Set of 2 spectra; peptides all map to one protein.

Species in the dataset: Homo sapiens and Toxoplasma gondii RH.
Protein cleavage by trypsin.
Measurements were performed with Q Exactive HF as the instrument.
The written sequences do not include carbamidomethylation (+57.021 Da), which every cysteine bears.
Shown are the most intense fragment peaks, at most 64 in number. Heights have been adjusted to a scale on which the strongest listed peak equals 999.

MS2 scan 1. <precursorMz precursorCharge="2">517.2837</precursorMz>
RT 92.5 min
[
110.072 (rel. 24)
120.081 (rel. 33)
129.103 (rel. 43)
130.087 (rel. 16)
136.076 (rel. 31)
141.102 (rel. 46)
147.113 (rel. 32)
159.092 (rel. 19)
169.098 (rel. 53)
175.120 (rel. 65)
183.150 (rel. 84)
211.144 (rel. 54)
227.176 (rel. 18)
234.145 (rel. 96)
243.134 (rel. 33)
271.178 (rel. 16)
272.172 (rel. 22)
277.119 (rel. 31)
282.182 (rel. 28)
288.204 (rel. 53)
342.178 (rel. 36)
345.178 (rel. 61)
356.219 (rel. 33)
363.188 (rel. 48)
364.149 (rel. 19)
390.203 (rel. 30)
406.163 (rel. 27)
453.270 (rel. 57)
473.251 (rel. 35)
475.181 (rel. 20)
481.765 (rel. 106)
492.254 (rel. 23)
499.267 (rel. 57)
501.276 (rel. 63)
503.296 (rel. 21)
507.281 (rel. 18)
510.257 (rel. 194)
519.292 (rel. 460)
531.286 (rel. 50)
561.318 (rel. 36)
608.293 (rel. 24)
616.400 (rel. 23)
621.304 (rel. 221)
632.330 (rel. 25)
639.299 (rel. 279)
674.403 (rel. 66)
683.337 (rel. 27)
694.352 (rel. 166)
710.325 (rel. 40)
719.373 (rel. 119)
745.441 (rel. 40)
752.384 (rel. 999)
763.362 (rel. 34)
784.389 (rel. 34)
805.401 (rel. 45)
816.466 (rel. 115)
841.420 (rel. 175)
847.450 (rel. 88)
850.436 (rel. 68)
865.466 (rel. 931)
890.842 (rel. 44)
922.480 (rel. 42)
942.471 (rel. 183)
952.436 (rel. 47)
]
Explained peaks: y1 147.11, y2 234.15, y3 363.19, y4 510.26, y5 639.30, y6 752.38, y7 865.47, y8++ 481.77, b2 169.10, b3 282.18, y1-H2O 129.10, y1-NH3 130.09, y3-H2O 345.18, y7-H2O 847.45, y8-NH3++ 473.25, a2 141.10, internal-PL-CO 183.15, internal-PL 211.14, internal-LL 227.18, internal-LE 243.13, internal-EF 277.12, internal-LLE 356.22, internal-FES 364.15, internal-LEF 390.20, internal-EFE 406.16, internal-PLLE 453.27, imm F 120.08
Sequence: APLLEFESK
Chance of being right: 0.99

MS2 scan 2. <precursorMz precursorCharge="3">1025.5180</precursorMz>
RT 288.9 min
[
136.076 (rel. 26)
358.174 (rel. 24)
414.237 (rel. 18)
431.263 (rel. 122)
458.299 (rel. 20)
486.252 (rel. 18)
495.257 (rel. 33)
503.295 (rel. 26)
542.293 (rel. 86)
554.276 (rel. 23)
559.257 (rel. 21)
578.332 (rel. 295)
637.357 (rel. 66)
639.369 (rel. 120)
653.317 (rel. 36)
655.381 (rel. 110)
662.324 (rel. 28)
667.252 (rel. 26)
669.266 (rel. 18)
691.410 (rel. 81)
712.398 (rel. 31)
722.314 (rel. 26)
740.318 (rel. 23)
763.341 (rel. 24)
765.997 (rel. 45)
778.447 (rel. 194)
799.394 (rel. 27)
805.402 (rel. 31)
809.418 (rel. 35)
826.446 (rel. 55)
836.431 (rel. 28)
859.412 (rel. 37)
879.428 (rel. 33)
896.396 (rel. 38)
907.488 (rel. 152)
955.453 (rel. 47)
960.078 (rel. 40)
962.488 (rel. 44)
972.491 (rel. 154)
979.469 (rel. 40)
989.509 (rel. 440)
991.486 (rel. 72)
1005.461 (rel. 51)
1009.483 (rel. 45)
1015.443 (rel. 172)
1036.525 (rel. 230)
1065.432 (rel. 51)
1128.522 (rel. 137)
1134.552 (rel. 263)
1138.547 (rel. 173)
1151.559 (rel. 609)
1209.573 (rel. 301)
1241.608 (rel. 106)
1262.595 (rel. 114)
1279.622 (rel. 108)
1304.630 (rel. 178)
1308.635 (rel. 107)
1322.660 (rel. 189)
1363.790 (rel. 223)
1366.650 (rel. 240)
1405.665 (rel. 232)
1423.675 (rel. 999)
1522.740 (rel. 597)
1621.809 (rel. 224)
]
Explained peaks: y4 431.26, y5 578.33, y6 691.41, y7 778.45, y8 907.49, y9 1036.53, y10 1151.56, y11 1279.62, y12 1366.65, y13 1423.68, y14 1522.74, y15 1621.81, b4 414.24, b5 542.29, b6 655.38, b7 712.40, b8 826.45, b9 989.51, y11-NH3 1262.60, y13-H2O 1405.67, b6-H2O 637.36, b8-NH3 809.42, b9-NH3 972.49, b10-H2O 1134.55, b12-H2O 1322.66, internal-TQQ 358.17, imm Y 136.08
Sequence: ALTQQIGNYYSTLVVGSQDEESIFGNLK
Chance of being right: 0.99

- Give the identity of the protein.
  Uncharacterized protein (BN1205_062110, V4YRJ7, Toxoplasma gondii).